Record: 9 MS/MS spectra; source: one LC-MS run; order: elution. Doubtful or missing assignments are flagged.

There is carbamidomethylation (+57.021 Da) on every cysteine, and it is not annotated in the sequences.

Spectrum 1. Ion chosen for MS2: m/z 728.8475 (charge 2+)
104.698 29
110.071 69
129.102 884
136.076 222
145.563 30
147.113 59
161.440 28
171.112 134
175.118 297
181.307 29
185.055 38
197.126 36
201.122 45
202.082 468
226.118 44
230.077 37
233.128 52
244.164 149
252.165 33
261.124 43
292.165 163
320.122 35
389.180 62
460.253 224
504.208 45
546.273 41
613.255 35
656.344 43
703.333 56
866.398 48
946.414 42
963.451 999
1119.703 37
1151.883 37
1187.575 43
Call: SNYKPYQDAVDR with an M+1 precursor [firm, 99%]
Identified fragments:
| m/z | ion |
|---|---|
| 175.118 | y1 |
| 460.253 | y4 |
| 703.333 | y6 |
| 866.398 | y7 |
| 963.451 | y8 |
| 546.273 | y9^2+ |
| 202.082 | b2 |
| 946.414 | y8-NH3 |
| 185.055 | b2-NH3 |
| 171.112 | internal-AV |
| 233.128 | internal-PY-CO |
| 261.124 | internal-PY |
| 292.165 | internal-YK |
| 389.180 | internal-PYQ |
| 504.208 | internal-PYQD |
| 136.076 | immonium Y |

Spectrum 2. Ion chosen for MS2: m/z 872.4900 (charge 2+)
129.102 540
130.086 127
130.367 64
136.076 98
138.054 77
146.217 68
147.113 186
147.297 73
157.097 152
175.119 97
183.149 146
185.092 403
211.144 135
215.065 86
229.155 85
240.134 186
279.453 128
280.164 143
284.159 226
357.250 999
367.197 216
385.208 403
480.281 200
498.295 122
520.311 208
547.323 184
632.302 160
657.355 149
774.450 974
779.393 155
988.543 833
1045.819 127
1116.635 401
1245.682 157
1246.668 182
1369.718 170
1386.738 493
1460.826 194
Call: SPVTLEKPDQKYPLK with an M+1 precursor [firm, 99%]
Identified fragments:
| m/z | ion |
|---|---|
| 147.113 | y1 |
| 357.250 | y3 |
| 520.311 | y4 |
| 988.543 | y8 |
| 1116.635 | y9 |
| 1245.682 | y10 |
| 185.092 | b2 |
| 284.159 | b3 |
| 385.208 | b4 |
| 498.295 | b5 |
| 1386.738 | b12 |
| 129.102 | y1-H2O |
| 130.086 | y1-NH3 |
| 367.197 | b4-H2O |
| 480.281 | b5-H2O |
| 1369.718 | b12-NH3 |
| 157.097 | a2 |
| 183.149 | internal-PL-CO |
| 211.144 | internal-PL |
| 632.302 | internal-PDQKY |
| 136.076 | immonium Y |

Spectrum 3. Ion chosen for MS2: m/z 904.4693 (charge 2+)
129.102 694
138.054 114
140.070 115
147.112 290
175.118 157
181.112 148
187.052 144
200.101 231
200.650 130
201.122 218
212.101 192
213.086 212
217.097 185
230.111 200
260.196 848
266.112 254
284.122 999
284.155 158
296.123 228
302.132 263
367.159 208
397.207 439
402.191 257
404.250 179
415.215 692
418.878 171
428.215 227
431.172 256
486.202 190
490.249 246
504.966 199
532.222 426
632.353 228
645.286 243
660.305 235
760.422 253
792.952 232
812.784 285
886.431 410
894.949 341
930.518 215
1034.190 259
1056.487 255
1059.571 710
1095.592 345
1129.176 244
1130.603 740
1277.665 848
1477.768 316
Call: QTTAQFAEAVQEVEKK with an M+1 precursor [firm, 98%]
Identified fragments:
| m/z | ion |
|---|---|
| 147.112 | y1 |
| 404.250 | y3 |
| 632.353 | y5 |
| 760.422 | y6 |
| 930.518 | y8 |
| 1059.571 | y9 |
| 1130.603 | y10 |
| 1277.665 | y11 |
| 230.111 | b2 |
| 402.191 | b4 |
| 129.102 | y1-H2O |
| 212.101 | b2-H2O |
| 213.086 | b2-NH3 |
| 660.305 | b6-NH3 |
| 894.949 | parent-H2O^2+ |
| 428.215 | internal-EAVQ |

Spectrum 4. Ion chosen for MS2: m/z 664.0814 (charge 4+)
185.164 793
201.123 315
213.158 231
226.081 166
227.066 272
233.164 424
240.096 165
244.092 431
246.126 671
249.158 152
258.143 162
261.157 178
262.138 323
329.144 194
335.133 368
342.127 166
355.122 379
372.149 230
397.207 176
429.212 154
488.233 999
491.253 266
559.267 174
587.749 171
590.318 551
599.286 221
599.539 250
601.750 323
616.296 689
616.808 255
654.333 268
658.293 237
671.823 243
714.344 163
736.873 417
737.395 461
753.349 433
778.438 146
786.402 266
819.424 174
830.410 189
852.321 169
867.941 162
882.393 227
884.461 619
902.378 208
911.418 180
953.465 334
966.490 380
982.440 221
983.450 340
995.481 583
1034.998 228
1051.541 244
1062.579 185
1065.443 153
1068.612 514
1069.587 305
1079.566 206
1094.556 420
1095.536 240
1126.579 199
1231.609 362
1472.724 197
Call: LVQDQYGNYVIQHVLEHGAPEDK with an M+1 precursor [fair, 70%]; LVQ[Deamidated]DQYGNYVIQHVLEHGAPEDK [speculative, 15%]; LVQDQ[Deamidated]YGNYVIQHVLEHGAPEDK [speculative, 10%]
Deamidation and a 13C precursor both add about 1 Da.
Identified fragments under the best match:
| m/z | ion |
|---|---|
| 262.138 | y2 |
| 488.233 | y4 |
| 559.267 | y5 |
| 616.296 | y6 |
| 753.349 | y7 |
| 882.393 | y8 |
| 995.481 | y9 |
| 1094.556 | y10 |
| 1231.609 | y11 |
| 1472.724 | y13 |
| 736.873 | y13^2+ |
| 786.402 | y14^2+ |
| 867.941 | y15^2+ |
| 953.465 | y17^2+ |
| 1034.998 | y18^2+ |
| 213.158 | b2 |
| 671.823 | y12-NH3^2+ |
| 185.164 | a2 |
| 335.133 | internal-YGN |
| 342.127 | internal-PED |
| 372.149 | internal-QDQ |

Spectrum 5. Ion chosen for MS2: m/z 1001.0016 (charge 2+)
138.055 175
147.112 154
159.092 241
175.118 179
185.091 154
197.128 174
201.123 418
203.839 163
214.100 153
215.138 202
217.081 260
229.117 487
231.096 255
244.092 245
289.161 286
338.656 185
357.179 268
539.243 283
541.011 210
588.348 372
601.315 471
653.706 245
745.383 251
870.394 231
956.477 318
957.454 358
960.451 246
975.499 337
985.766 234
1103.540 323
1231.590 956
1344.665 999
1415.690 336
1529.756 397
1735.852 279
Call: VELENALEQEQESLVNR with an M+1 precursor [firm, 99%]
Identified fragments:
| m/z | ion |
|---|---|
| 175.118 | y1 |
| 289.161 | y2 |
| 588.348 | y5 |
| 1231.590 | y10 |
| 1344.665 | y11 |
| 1415.690 | y12 |
| 1529.756 | y13 |
| 229.117 | b2 |
| 956.477 | y8-H2O |
| 957.454 | y8-NH3 |
| 201.123 | a2 |
| 217.081 | internal-ES |
| 244.092 | internal-EN |
| 357.179 | internal-LEN |

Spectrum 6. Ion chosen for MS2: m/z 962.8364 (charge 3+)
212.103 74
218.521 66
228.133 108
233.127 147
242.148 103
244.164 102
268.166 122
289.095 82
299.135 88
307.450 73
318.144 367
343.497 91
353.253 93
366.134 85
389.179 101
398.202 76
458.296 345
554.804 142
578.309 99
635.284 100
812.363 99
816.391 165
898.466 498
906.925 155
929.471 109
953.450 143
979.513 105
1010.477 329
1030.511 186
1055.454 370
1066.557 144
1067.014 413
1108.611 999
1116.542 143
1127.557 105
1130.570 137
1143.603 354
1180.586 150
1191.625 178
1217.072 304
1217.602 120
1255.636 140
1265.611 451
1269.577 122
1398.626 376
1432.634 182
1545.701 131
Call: IPNKDFDVTLPYGAVM[Oxidation]PLGQLQNNPK with an M+1 precursor [good, 90%]
Identified fragments:
| m/z | ion |
|---|---|
| 244.164 | y2 |
| 898.466 | y8 |
| 1108.611 | y10 |
| 554.804 | y10^2+ |
| 1255.636 | y11 |
| 929.471 | b8 |
| 1030.511 | b9 |
| 1143.603 | b10 |
| 228.133 | internal-GAV |
| 268.166 | internal-PLG |
| 318.144 | internal-PYG |
| 389.179 | internal-PYGA |
| 635.284 | internal-PYGAVM[Oxidation] |

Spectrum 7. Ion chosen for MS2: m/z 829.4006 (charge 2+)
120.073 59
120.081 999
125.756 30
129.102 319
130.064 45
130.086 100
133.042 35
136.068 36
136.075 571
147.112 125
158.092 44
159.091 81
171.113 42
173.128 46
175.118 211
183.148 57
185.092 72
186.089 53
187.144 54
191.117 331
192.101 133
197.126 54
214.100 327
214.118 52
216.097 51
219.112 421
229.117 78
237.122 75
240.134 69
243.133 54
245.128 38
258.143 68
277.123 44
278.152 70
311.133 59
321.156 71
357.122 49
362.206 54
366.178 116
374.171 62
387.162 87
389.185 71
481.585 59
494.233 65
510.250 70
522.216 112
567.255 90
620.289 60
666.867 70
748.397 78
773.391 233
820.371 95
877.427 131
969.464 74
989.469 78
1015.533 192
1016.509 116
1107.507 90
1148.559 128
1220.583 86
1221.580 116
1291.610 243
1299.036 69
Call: AFFASQQELLDEMK with an M+1 precursor [firm, 99%]
Identified fragments:
| m/z | ion |
|---|---|
| 147.112 | y1 |
| 278.152 | y2 |
| 522.216 | y4 |
| 748.397 | y6 |
| 877.427 | y7 |
| 1220.583 | y10 |
| 1291.610 | y11 |
| 219.112 | b2 |
| 366.178 | b3 |
| 129.102 | y1-H2O |
| 130.086 | y1-NH3 |
| 389.185 | y3-H2O |
| 494.233 | y8-H2O^2+ |
| 191.117 | a2 |
| 820.371 | parent-NH3^2+ |
| 120.081 | immonium F |
| 1221.580 | y10 iso1 |

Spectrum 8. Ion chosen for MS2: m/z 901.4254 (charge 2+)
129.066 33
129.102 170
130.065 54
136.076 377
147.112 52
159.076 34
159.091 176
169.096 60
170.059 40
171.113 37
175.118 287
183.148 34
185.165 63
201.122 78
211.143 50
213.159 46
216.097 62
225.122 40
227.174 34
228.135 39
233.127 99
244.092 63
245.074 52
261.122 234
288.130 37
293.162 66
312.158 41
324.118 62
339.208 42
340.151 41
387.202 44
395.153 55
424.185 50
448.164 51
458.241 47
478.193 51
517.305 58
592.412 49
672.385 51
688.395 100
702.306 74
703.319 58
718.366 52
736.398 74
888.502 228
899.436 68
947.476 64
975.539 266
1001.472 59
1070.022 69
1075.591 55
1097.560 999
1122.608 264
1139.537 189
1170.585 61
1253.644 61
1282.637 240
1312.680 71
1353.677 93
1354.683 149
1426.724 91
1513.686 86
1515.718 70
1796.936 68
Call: WTCACFSSIASLIER with an M+1 precursor [firm, 99%]
Identified fragments:
| m/z | ion |
|---|---|
| 175.118 | y1 |
| 688.395 | y6 |
| 888.502 | y8 |
| 975.539 | y9 |
| 1122.608 | y10 |
| 1282.637 | y11 |
| 1353.677 | y12 |
| 1513.686 | y13 |
| 288.130 | b2 |
| 448.164 | b3 |
| 159.091 | immonium W |
| 1354.683 | y12 iso1 |

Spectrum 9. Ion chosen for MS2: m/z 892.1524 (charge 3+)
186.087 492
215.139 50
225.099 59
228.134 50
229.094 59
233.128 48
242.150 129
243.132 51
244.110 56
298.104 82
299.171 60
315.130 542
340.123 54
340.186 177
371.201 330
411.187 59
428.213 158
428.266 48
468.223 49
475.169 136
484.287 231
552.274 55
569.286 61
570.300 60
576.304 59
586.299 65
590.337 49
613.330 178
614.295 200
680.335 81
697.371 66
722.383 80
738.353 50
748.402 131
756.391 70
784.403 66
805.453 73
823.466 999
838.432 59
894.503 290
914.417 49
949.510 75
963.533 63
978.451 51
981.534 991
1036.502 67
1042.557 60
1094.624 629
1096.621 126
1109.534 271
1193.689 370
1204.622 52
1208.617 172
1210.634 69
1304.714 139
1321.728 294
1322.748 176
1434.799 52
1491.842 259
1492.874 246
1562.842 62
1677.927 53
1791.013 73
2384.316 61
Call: GQELWGLVNNAGLQVISAPLELHSK with an M+1 precursor [good, 95%]
Identified fragments:
| m/z | ion |
|---|---|
| 371.201 | y3 |
| 484.287 | y4 |
| 613.330 | y5 |
| 823.466 | y7 |
| 894.503 | y8 |
| 981.534 | y9 |
| 1094.624 | y10 |
| 1193.689 | y11 |
| 1491.842 | y14 |
| 186.087 | b2 |
| 315.130 | b3 |
| 428.213 | b4 |
| 614.295 | b5 |
| 784.403 | b7 |
| 805.453 | y7-H2O |
| 963.533 | y9-H2O |
| 1304.714 | y12-NH3 |
| 298.104 | b3-NH3 |
| 411.187 | b4-NH3 |
| 586.299 | a5 |
| 215.139 | internal-EL-CO |
| 225.099 | internal-HS |
| 228.134 | internal-QV |
| 229.094 | internal-NN |
| 242.150 | internal-LQ |
| 243.132 | internal-EL |
| 244.110 | internal-WG |
| 299.171 | internal-GLQ |
| 340.186 | internal-PLE |

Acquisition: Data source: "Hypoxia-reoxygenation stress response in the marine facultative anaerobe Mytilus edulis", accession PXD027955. Sample origin: Mytilus edulis. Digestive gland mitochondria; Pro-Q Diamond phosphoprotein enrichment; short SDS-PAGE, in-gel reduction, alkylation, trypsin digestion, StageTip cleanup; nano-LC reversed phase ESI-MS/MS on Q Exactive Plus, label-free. Conditions of this sample: material: digestive gland mitochondria; extract: phosphoprotein enrichment; treatment: hypoxia-reoxygenation (10 min anoxia, 15 min reoxygenation). Proteolysis: trypsin.